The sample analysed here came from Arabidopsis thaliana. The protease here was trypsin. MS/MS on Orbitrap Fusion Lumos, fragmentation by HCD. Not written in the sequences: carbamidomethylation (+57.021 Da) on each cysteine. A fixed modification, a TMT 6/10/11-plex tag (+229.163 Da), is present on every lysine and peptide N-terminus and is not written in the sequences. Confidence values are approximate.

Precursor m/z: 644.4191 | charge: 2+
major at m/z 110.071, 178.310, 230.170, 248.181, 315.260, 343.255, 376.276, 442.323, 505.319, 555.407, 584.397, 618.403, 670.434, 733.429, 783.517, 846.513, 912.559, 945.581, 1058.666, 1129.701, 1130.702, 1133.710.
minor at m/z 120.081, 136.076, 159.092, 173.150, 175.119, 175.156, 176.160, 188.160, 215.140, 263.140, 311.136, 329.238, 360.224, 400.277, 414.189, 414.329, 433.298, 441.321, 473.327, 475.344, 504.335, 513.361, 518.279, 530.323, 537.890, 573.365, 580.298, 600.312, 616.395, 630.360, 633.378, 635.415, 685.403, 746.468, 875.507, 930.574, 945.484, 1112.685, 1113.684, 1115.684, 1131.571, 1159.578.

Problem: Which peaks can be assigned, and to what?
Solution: 376.276 y_1; 505.319 y_2; 618.403 y_3; 733.429 y_4; 846.513 y_5; 945.581 y_6; 343.255 b_1; 442.323 b_2; 555.407 b_3; 670.434 b_4; 783.517 b_5; 912.559 b_6; 315.260 a_1; 414.329 a_2; 635.415 precursor-H2O^2+; 230.170 tag ion

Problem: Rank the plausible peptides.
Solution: LVIDIEK (confident, 99%)

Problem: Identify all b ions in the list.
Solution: b1, b2, b3, b4, b5 and b6.

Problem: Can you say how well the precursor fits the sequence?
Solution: Theory gives m/z 644.4180; the error is then +1.6 ppm.